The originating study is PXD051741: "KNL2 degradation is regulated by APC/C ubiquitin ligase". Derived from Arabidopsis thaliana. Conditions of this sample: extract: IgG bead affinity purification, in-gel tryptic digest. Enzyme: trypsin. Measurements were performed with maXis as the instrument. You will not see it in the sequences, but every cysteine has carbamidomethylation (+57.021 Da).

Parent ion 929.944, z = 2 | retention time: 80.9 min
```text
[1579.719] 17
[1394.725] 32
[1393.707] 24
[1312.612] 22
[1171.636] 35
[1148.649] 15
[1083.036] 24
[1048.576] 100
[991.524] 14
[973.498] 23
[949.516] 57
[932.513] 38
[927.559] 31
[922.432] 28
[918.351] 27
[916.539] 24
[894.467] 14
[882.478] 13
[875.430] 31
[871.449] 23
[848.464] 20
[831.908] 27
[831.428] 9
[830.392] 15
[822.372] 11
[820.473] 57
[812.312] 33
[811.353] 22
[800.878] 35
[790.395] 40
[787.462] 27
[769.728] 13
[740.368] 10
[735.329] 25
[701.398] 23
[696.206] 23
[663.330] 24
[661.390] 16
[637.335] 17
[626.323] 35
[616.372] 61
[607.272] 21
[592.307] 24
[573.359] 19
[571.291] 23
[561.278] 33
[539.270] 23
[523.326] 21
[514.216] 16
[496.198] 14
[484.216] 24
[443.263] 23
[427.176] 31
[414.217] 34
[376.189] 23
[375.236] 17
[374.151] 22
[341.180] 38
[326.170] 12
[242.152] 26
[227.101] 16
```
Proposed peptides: {"GNMYDMVVEGFQLLSR": "90%"}
Modified residues: none
Chemical formula: C81H127N21O25S2
Calculated monoisotopic mass: 1857.8753 Da
Intensity explained: 21%
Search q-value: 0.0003
Residues the ladder does not order: G1-Y4, D5-V7, G10-F11, Q12-L13, L14-R16
Annotation:
- 375.236: y3
- 616.372: y5
- 820.473: y7
- 949.516: y8
- 1048.576: y9
- 1393.707: y12
- 1579.719: b14-H2O